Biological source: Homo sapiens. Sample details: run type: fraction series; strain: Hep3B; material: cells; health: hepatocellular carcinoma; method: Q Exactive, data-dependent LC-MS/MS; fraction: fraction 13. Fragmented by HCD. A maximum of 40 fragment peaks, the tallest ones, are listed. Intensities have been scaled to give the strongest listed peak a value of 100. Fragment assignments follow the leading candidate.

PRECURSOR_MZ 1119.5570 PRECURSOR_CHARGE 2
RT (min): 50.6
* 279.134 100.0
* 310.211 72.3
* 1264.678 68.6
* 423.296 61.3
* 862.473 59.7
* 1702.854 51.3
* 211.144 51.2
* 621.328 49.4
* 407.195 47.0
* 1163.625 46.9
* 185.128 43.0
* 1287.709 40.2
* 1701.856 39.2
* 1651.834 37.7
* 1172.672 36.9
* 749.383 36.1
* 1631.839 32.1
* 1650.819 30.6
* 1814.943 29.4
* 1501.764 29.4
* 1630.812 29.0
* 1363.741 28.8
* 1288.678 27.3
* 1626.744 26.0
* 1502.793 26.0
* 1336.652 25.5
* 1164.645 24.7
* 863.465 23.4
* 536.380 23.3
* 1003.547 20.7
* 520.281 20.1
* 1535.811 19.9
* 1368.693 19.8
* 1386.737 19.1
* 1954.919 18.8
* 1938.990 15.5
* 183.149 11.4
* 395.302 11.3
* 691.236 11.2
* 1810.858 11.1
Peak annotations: 1264.678 is y11 | 862.473 is y7 | 621.328 is y5 | 407.195 is y3 | 1163.625 is y10 | 185.128 is b2 | 1651.834 is y15 isotope | 749.383 is y6 | 1650.819 is y15 | 1363.741 is y12 | 520.281 is y4 | 1535.811 is y14 | 1954.919 is y18 | 1810.858 is y16
Rank 1: IAVGSC(cam)N(deam)GDVTSTILQTIMEK [very strong, 99%]
Mods: carbamidomethylation on C6 and deamidation on N7 | Calculated mass: 2237.0919 Da | Mass error: +3.4 ppm | Intensity explained: 38% | Source protein: 26S proteasome non-ATPase regulatory subunit 2 (PSMD2, Q13200) | Position in protein: 525-545 | Taxon: Homo sapiens | Neutral mass: 2237.099 Da | Stretches of unproven order: I1-A2, G4-S5, G8-D9, S12-I14, M19-K21